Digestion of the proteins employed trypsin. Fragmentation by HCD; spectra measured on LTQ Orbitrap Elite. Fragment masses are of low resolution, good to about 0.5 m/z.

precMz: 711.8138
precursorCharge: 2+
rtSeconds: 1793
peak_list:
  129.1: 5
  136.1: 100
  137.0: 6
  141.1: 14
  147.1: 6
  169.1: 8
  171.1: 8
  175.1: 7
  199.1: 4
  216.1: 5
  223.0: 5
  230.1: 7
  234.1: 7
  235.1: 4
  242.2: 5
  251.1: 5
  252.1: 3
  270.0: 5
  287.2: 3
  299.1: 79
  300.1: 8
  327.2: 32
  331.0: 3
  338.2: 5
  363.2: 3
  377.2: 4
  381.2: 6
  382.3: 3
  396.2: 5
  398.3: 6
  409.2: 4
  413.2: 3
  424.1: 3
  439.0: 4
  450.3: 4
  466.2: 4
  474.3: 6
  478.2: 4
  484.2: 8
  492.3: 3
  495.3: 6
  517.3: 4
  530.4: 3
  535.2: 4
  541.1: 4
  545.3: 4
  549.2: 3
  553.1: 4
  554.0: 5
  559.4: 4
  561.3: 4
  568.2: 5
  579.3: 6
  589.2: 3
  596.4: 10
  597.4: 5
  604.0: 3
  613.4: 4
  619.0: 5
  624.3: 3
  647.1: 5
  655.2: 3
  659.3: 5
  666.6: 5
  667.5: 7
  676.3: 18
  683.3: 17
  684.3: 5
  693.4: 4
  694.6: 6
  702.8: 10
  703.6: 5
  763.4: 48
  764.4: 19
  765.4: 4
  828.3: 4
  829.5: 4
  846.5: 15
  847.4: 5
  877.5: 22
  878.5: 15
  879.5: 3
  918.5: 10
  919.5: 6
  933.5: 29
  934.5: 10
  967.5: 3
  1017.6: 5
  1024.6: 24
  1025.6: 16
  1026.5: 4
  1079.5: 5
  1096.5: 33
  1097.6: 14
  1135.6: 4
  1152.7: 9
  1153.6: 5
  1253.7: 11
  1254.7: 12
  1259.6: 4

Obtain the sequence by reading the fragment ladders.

For the precursor at m/z 711.8138 in charge state 2+, the neutral mass is 1421.613 Da.

y series (read from the C-terminus; start 19.018, water plus a proton):
y1 147.1: +128.1 = K/Q
y2 234.1: +87.0 = S
y3 381.2: +147.1 = F
y4 495.3: +114.1 = N
y5 596.4: +101.1 = T
y6 683.3: +86.9 = S
y7 846.5: +163.2 = Y
y8 933.5: +87.0 = S
y9 1096.5: +163.0 = Y
Subtracting the last y ion from MH+: 326.1 = a gap consistent with Y + Y

Partial sequence: <gap 326.1>YSYSTNFS(K/Q).

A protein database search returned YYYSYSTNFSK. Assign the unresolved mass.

The gap of 326.1 is YY, calculated 326.127.
Peptide mass: 1421.614 Da (calculated).

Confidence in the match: very strong, 99%
Peaks accounted for:
147.1	y1
234.1	y2
381.2	y3
495.3	y4
596.4	y5
683.3	y6
846.5	y7
933.5	y8
1096.5	y9
327.2	b2
129.1	y1-H2O
216.1	y2-H2O
363.2	y3-H2O
579.3	y5-NH3
828.3	y7-H2O
1079.5	y9-NH3
1024.6	b8-H2O
299.1	a2
702.8	prec-H2O^2+
684.3	y6 13C
847.4	y7 13C
934.5	y8 13C
1025.6	b8-H2O 13C
1097.6	y9 13C